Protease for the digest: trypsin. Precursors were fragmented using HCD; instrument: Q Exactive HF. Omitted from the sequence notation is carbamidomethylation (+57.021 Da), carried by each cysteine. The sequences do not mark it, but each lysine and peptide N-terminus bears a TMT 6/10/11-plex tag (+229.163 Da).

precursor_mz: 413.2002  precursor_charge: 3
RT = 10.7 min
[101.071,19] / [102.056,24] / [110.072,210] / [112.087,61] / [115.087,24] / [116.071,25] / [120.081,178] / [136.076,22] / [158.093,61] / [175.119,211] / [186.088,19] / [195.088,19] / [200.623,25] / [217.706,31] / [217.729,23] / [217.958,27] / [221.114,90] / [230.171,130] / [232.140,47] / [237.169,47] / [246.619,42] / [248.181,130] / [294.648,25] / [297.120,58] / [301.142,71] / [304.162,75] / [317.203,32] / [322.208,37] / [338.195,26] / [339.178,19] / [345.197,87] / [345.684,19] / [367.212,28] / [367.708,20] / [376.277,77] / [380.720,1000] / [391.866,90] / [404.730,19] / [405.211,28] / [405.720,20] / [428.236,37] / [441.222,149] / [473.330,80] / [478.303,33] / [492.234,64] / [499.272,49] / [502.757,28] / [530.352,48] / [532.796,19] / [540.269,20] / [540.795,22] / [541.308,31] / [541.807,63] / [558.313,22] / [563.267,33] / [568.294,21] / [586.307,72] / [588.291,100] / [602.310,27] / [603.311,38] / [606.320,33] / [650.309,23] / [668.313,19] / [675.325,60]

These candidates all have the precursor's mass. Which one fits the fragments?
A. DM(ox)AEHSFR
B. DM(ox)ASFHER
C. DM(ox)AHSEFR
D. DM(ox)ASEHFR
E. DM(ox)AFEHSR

Select B (DM(ox)ASFHER). The b and y ion matches total 5 for A, 11 for B, 5 for C, 8 for D and 5 for E.

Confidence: almost certain, 99%
Peak annotations: imm(E) (102.056) | imm(H) (110.072) | imm(R-NH3) (112.087) | imm(F) (120.081) | y1-NH3+ (158.093) | y1+ (175.119) | y3++ (221.114) | intact tag (230.171) | y4++ (294.648) | y2+ (304.162) | a1+ (317.203) | b1+ (345.197) | precursor-CH4SO+++ (391.866) | b2-CH4SO+ (428.236) | y3+ (441.222) | b2+ (492.234) | b3-CH4SO+ (499.272) | b3+ (563.267) | b4-CH4SO+ (586.307) | y4+ (588.291) | b4+ (650.309) | y5+ (675.325)